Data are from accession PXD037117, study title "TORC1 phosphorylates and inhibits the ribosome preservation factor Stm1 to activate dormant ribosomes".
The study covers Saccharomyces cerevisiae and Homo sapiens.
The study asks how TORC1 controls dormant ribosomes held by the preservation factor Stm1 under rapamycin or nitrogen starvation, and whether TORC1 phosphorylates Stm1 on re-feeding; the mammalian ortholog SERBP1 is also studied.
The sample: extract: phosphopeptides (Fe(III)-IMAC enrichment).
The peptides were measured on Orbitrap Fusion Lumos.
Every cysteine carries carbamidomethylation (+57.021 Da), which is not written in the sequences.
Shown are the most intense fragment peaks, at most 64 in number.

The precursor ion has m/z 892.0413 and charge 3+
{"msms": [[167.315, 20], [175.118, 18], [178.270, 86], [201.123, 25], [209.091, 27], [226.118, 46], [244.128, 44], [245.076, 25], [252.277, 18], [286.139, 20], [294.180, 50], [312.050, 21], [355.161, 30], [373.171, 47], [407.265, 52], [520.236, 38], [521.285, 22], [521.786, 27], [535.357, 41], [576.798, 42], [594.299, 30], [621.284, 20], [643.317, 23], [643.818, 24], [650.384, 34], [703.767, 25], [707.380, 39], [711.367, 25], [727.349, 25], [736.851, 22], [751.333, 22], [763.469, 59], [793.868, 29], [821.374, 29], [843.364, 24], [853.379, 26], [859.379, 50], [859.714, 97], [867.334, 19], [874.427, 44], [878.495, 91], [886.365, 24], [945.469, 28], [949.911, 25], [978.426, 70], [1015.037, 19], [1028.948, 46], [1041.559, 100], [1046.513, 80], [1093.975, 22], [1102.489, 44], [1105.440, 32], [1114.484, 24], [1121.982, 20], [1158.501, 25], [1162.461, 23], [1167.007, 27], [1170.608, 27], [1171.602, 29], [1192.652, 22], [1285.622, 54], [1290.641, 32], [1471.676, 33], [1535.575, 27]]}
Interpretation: DKEFTGS[Phospho]QDDGEDEYDLDKLFK
Est. probability: 0.99
PTMs: phosphorylation on S7; Chemical formula: C112H165N26O48P; Error: +0.5 ppm; Bonds covered: 15 of 21; Residues the ladder does not order: D1-K2, G6-D9, G11-E12, F21-K22
Interpreted peaks: 294.180 y2 +FK, 407.265 y3 +L, 535.357 y4 +K, 650.384 y5 +D, 763.469 y6 +L, 878.495 y7 +D, 1041.559 y8 +Y, 521.285 y8²⁺, 1170.608 y9 +E, 1285.622 y10 +D, 643.317 y10²⁺, 1471.676 y12 +GE, 793.868 y13²⁺ +D, 244.128 b2 +DK, 373.171 b3 +E, 520.236 b4 +F, 621.284 b5 +T, 576.798 y9-H2O²⁺, 727.349 y12-H2O²⁺, 949.911 y16-H3PO4²⁺, 978.426 y17-H3PO4²⁺, 1028.948 y18-H3PO4²⁺, 1102.489 y19-H3PO4²⁺, 1167.007 y20-H3PO4²⁺, 226.118 b2-H2O, 355.161 b3-H2O, 1105.440 b10-H3PO4, 1162.461 b11-H3PO4, 703.767 b13-H3PO4²⁺, 1535.575 b14-H3PO4, 859.379 prec-H3PO4³⁺, 886.365 prec-NH3³⁺, 245.076 ED internal, 521.786 y8²⁺ isotope, 643.818 y10²⁺ isotope, 859.714 prec-H3PO4³⁺ isotope, 1171.602 y9 isotope